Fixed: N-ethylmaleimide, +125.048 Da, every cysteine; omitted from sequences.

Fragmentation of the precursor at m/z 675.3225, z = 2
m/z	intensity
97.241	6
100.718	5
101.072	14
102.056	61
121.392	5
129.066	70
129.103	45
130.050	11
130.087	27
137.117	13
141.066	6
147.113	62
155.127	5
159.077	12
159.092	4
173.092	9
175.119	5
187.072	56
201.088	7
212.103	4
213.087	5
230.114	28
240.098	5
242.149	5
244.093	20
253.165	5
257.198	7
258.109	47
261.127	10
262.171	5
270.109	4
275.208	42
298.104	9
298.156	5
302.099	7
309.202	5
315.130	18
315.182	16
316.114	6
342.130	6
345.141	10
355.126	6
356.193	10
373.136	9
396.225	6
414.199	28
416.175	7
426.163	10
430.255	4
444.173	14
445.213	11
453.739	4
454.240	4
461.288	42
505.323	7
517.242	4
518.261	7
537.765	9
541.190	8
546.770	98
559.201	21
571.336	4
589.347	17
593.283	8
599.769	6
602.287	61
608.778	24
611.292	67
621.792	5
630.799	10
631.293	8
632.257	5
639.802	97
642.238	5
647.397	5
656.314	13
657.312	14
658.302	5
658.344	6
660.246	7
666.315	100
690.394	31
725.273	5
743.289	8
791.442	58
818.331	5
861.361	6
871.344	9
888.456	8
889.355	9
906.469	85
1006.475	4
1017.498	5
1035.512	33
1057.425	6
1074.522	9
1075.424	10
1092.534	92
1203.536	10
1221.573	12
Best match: AGEGEDTTQWKK, near certain
Elemental formula: C57H88N16O22
Calculated mass: 1348.6259 Da
Error: +3.4 ppm
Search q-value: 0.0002
Protein: LD07162p (vig, Q9V426)
Taxon: Drosophila melanogaster
Observed mass: 1348.630 Da
Order not shown by the fragments: none
Peak assignments:
147.113 y1
275.208 y2
461.288 y3
589.347 y4
690.394 y5
791.442 y6
396.225 y6++
906.469 y7
453.739 y7++
1035.512 y8
518.261 y8++
1092.534 y9
546.770 y9++
1221.573 y10
611.292 y10++
639.802 y11++
129.066 b2
258.109 b3
315.130 b4
444.173 b5
559.201 b6
660.246 b7
889.355 b9
1203.536 b11
129.103 y1-H2O
130.087 y1-NH3
257.198 y2-H2O
571.336 y4-H2O
888.456 y7-H2O
1017.498 y8-H2O
1074.522 y9-H2O
537.765 y9-H2O++
602.287 y10-H2O++
630.799 y11-H2O++
631.293 y11-NH3++
240.098 b3-H2O
426.163 b5-H2O
541.190 b6-H2O
642.238 b7-H2O
743.289 b8-H2O
871.344 b9-H2O
1057.425 b10-H2O
101.072 a2
230.114 a3
416.175 a5
632.257 a7
861.361 a9
666.315 precursor-H2O++
159.077 internal GE-CO
187.072 internal GE
244.093 internal GEG
298.104 internal EGE-H2O
302.099 internal GED
315.182 internal WK
316.114 internal EGE
373.136 internal GEGE
517.242 internal TTQW
102.056 E immonium
159.092 W immonium
454.240 y7++ isotope

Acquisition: The sample was taken from Drosophila melanogaster. Proteolysis: trypsin. Data were collected with HCD fragmentation on Q Exactive Plus.